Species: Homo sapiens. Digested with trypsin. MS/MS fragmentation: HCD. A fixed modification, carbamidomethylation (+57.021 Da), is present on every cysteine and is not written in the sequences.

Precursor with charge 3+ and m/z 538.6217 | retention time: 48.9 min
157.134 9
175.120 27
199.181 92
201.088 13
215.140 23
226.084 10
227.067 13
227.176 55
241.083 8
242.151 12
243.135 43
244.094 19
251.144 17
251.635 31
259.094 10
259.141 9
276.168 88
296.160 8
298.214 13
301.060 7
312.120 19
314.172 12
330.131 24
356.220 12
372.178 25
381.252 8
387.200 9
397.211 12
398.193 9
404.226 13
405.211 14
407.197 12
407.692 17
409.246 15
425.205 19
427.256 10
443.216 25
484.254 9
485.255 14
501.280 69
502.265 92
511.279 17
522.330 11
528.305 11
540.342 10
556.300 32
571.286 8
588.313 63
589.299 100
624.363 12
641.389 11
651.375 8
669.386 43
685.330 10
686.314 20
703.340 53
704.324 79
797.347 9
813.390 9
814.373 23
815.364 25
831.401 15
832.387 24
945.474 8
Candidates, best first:
#1 LLLEEALQDSPQTR via the M+1 peak	0.50
#2 LLLEEALQ(deam)DSPQTR	0.25
#3 LLLEEALQDSPQ(deam)TR	0.10
Protein's organism: Homo sapiens; Neutral mass: 1612.843 Da (M+1 peak)
Marked peaks (first sequence):
175.120: y(1)
199.181: a(2)
201.088: internal-EA
215.140: internal-LE-CO
227.176: b(2)
241.083: internal-EE-H2O
242.151: internal-LQ
243.135: internal-LE
244.094: internal-QD
251.144: y(4)^2
259.094: internal-EE
259.141: y(2)-NH3
276.168: y(2)
296.160: internal-EAL-H2O
312.120: internal-EEA-H2O
314.172: internal-EAL
330.131: internal-EEA
356.220: internal-LLE
372.178: internal-LEE
387.200: y(3)-NH3
404.226: y(3)
407.197: y(7)-H2O^2
407.692: y(7)-NH3^2
425.205: y(11)^3
443.216: internal-LEEA
484.254: y(4)-NH3
501.280: y(4)
571.286: y(5)-NH3
588.313: y(5)
641.389: a(6)
651.375: b(6)-H2O
669.386: b(6)
685.330: y(6)-H2O
686.314: y(6)-NH3
703.340: y(6)
813.390: y(7)-H2O
814.373: y(7)-NH3
831.401: y(7)